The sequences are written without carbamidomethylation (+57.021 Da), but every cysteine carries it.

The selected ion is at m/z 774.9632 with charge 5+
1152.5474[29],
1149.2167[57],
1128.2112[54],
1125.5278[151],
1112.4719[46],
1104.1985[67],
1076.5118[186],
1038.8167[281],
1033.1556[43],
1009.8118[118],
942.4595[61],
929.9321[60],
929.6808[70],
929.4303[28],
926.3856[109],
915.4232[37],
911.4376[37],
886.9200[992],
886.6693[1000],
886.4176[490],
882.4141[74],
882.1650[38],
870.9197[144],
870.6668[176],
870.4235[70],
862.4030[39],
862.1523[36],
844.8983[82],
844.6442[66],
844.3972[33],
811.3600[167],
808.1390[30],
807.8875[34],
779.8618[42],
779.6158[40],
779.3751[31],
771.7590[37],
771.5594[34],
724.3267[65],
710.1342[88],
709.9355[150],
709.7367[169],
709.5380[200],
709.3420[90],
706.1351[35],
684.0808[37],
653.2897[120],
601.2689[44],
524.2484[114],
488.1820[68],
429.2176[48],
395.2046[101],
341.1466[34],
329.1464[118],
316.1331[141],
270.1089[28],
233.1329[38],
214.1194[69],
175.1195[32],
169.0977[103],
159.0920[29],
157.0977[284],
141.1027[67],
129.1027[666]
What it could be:
- GVGDPAM[Oxidation]ISSDTSYLSSRGRMIKWFWDSAEEGYR: 0.55
- GVGDPAMISSDTSYLSSRGRM[Oxidation]IKWFWDSAEEGYR: 0.45
These differ only in where the modification sits.
From protein: 1-aminocyclopropane-1-carboxylate synthase-like protein 1 (ACCS, Q96QU6)
Protein's organism: Homo sapiens
Observed mass: 3869.780 Da
Marked peaks (best match): 129.1027 (a2); 157.0977 (b2); 159.0920 (imm. W); 175.1195 (y1); 214.1194 (b3); 270.1089 (GDP internal); 316.1331 (PAM[Oxidation] internal); 329.1464 (b4); 341.1466 (GDPA internal); 395.2046 (y3); 429.2176 (PAM[Oxidation]I internal); 524.2484 (y4); 653.2897 (y5); 724.3267 (y6); 771.5594 (precursor-NH3^5); 771.7590 (precursor-NH3^5 M+1); 811.3600 (y7); 844.3972 (b9); 926.3856 (y8); 942.4595 (y23+++); 1009.8118 (y25+++); 1038.8167 (y26+++); 1076.5118 (y27+++); 1112.4719 (y9); 1125.5278 (y28+++); 1149.2167 (y29+++)

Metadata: Taxonomy: Homo sapiens. Proteins were cut into peptides with trypsin. The peptide ions were fragmented by HCD.